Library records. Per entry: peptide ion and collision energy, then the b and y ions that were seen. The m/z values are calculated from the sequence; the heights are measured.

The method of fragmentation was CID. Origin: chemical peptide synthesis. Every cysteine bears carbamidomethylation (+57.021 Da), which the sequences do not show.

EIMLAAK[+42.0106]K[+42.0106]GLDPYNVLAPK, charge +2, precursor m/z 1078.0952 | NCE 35
315.203	8	y3
428.287	11	y4
487.258	1	b4
527.355	4	y5
558.296	4	b5
629.333	4	b6
641.398	7	y6
763.932	2	y13^2
799.438	20	b7
804.461	1	y7
834.970	2	y15^2
864.455	2	b15^2
891.512	8	y16^2
901.514	84	y8
920.997	1	b16^2
957.032	7	y17^2
969.544	63	b8
1013.574	1	y18^2
1016.541	71	y9
1026.565	19	b9
1129.625	18	y10
1139.649	39	b10
1186.647	100	y11
1254.676	46	b11
1356.752	38	y12
1514.792	4	b13
1526.858	10	y13
1597.895	12	y14
1628.835	3	b14
1668.932	5	y15
1727.904	15	b15
1840.988	23	b16
1912.025	57	b17
1913.057	65	y17

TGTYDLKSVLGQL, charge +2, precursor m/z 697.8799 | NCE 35
260.160	8	y2
317.182	21	y3
372.734	1	y7^2
423.187	3	b4
429.276	2	y8^2
430.266	22	y4
483.251	2	b9^2
529.334	4	y5
538.214	18	b5
539.793	9	b10^2
568.303	7	b11^2
616.366	19	y6
618.845	15	y11^2
632.333	95	b12^2
647.356	4	y12^2
651.298	25	b6
744.461	34	y7
779.393	18	b7
857.545	21	y8
866.425	7	b8
965.494	46	b9
972.572	23	y9
1078.578	100	b10
1135.636	39	y10
1236.683	1	y11
1263.658	2	b12

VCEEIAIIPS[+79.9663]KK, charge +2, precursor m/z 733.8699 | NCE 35
260.106	12	b2
275.208	6	y2
383.217	8	y6^2
389.149	10	b3
418.736	11	y7^2
442.206	28	y3
475.278	9	y8^2
518.192	18	b4
539.259	72	y4
604.320	24	y10^2
631.276	67	b5
652.343	62	y5
660.817	9	b11^2
702.313	71	b6
765.427	19	y6
815.397	75	b7
836.464	31	y7
928.481	100	b8
949.548	14	y8
1025.534	3	b9
1078.591	9	y9
1192.532	3	b10
1207.633	14	y10
1320.627	6	b11

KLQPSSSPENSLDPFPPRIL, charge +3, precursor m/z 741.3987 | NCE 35
242.186	2	b2
245.186	4	y2
298.200	21	y5^2
370.245	10	b3
371.734	4	y6^2
401.287	2	y3
420.261	45	y7^2
477.748	17	b9^2
498.340	13	y4
534.316	3	y9^2
554.330	1	b5
577.832	1	y10^2
578.286	8	b11^2
595.393	67	y5
634.828	19	b12^2
641.362	4	b6
692.341	100	b13^2
699.375	3	y12^2
728.394	7	b7
791.417	4	y14^2
814.402	49	b15^2
839.514	66	y7
862.928	9	b16^2
911.455	2	b17^2
926.976	11	y17^2
954.489	42	b9
989.505	13	b18^2
991.005	9	y18^2
1046.047	9	b19^2
1047.547	4	y19^2
1067.625	2	y9
1068.532	5	b10
1155.564	2	b11
1268.700	8	y11
1383.675	19	b13
1627.796	4	b15

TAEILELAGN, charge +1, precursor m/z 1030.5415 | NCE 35
415.219	3	b4
503.246	4	y5
528.303	3	b5
616.330	5	y6
657.345	19	b6
729.414	4	y7
770.429	40	b7
841.467	100	b8
858.457	4	y8
898.488	52	b9

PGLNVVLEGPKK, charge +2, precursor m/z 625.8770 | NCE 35
268.166	10	b3
275.208	2	y2
372.261	7	y3
382.208	22	b4
429.282	53	y4
481.277	38	b5
492.298	5	y9^2
552.824	8	b11^2
558.325	25	y5
577.351	31	y11^2
580.345	21	b6
671.409	58	y6
693.429	10	b7
770.477	100	y7
822.472	34	b8
869.545	27	y8
879.493	7	b9
983.588	36	y9
1096.672	6	y10
1104.641	12	b11
1153.694	10	y11

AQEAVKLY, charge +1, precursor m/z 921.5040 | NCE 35
329.146	3	b3
400.183	4	b4
423.260	11	y3
499.251	24	b5
522.329	3	y4
593.366	3	y5
627.346	10	b6
722.408	31	y6
740.430	100	b7

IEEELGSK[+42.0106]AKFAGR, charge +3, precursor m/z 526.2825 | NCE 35
243.134	15	b2
372.177	3	b3
410.245	2	y7^2
450.246	3	y4
453.761	4	y8^2
482.272	32	y9^2
501.219	4	b4
538.814	12	y10^2
564.301	2	b10^2
603.336	19	y11^2
614.303	5	b5
667.857	100	y12^2
732.378	19	y13^2

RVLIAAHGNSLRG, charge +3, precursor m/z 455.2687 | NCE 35
173.116	2	y3^2
185.134	2	b3^2
241.676	2	b4^2
256.177	1	b2
312.713	1	b6^2
345.224	4	y3
369.261	5	b3
370.694	64	y7^2
381.243	48	b7^2
406.212	9	y8^2
409.753	15	b8^2
432.257	9	y4
441.731	8	y9^2
466.775	6	b9^2
482.345	12	b4
498.273	3	y10^2
510.291	6	b10^2
546.299	19	y5
553.382	18	b5
554.815	7	y11^2
566.833	2	b11^2
603.321	100	y6
604.349	38	y12^2
624.419	85	b6
644.883	5	b12^2
740.380	9	y7
811.417	3	y8
882.454	1	y9

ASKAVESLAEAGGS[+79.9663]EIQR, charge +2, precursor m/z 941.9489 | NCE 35
287.171	4	b3
303.178	12	y2
358.208	8	b4
416.262	15	y3
429.240	3	b9^2
457.277	19	b5
513.716	3	y9^2
529.280	5	b11^2
545.304	27	y4
549.235	3	y10^2
557.791	9	b12^2
586.320	29	b6
605.777	1	y11^2
649.293	3	y12^2
673.352	12	b7
712.303	16	y5
713.814	7	y13^2
734.322	6	b15^2
763.348	6	y14^2
769.324	14	y6
786.436	46	b8
790.864	3	b16^2
798.867	3	y15^2
826.345	64	y7
857.473	58	b9
862.914	42	y16^2
897.383	100	y8
906.430	16	y17^2
986.515	57	b10
1026.425	19	y9
1057.552	76	b11
1097.462	57	y10
1114.574	25	b12
1171.595	7	b13
1210.546	17	y11
1297.578	39	y12
1338.594	5	b14
1426.621	15	y13
1467.636	4	b15
1525.689	9	y14
1580.720	10	b16
1596.727	7	y15
1708.779	12	b17